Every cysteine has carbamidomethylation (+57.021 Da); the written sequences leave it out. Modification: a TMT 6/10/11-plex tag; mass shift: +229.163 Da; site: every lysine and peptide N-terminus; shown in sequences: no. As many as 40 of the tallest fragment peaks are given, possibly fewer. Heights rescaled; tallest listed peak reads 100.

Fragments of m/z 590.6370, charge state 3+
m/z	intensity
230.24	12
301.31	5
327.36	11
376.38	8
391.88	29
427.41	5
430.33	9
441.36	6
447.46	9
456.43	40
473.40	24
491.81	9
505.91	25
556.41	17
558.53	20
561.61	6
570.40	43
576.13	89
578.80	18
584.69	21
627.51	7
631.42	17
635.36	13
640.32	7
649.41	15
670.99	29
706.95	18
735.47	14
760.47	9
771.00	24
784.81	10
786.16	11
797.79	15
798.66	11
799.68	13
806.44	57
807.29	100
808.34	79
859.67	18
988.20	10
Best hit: AEGAATEEEGTPK + a sodium ion in place of a proton (+21.982 Da) (site open), probability 90%
Protein match: Brain acid soluble protein 1 (BASP1, P80723) | Taxon: Homo sapiens | Neutral mass: 1768.889 Da
Annotated peaks:
301.31 → b1
376.38 → y1
430.33 → b2 or b7++
447.46 → y6-H2O++
456.43 → y6++
473.40 → y2
505.91 → b8++
556.41 → y3-H2O
558.53 → b4
561.61 → b9-H2O++
570.40 → b9++
631.42 → y4
640.32 → b11-H2O++
649.41 → b11++
670.99 → y11++
735.47 → y12++
760.47 → y5
859.67 → b7

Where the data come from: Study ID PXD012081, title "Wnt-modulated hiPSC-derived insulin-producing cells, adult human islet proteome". Sample from Homo sapiens. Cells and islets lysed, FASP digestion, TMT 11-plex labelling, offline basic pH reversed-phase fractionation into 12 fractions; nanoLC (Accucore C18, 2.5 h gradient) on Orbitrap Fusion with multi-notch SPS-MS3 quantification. The sample was digested using trypsin. Instrument and fragmentation method: Orbitrap Fusion, CID. MS2 resolution: low (0.5 m/z tolerance).